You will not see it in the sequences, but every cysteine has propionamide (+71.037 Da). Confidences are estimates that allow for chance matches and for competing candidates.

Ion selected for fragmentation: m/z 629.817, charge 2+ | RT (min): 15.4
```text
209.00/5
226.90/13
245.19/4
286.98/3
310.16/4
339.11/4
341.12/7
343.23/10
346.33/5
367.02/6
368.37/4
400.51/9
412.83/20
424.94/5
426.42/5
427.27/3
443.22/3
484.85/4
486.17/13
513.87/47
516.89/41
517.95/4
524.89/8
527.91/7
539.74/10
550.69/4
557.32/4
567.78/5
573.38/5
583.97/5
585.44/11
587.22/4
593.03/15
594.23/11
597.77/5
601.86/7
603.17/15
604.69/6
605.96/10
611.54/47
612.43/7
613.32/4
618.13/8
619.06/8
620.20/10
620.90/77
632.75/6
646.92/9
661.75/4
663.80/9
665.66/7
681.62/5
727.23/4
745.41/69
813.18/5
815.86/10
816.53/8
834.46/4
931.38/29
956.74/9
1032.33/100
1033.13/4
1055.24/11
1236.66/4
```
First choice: IITDAPSDNQGK
Reliability: 99%
Mods: none; Intensity explained: 61%; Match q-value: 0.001; Protein's organism: Desulfovibrio falkowii; Residues the ladder does not order: S7-D8, N9-Q10, G11-K12
Annotated peaks: 745.41 is y7 | 816.53 is y8 | 931.38 is y9 | 1032.33 is y10 | 516.89 is y10^2 | 573.38 is y11^2 | 226.90 is b2 | 443.22 is b4 | 513.87 is b5 | 611.54 is b6 | 813.18 is b8 | 1055.24 is b10 | 727.23 is y7-H2O | 209.00 is b2-H2O | 310.16 is b3-H2O | 486.17 is a5 | 620.90 is precursor-H2O^2 | 612.43 is b6 isotope

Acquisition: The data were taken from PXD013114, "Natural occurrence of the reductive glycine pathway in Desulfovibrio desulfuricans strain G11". The sample was prepared from Desulfovibrio falkowii. Cell pellets sonicated; 10 µg protein on C18 Empore stage-tip, DTT reduction, alkylation, on-tip trypsin digestion; nanoLC (Magic C18AQ) with LTQ-Orbitrap XL, label-free. The sample: strain: G11 (DSM 7057); material: cells; medium: heterotrophic (acetate/H2/CO2/sulphate); time: late exponential phase. The digesting enzyme was trypsin. Peptides were fragmented with CID. Fragment tolerance: 0.5 m/z.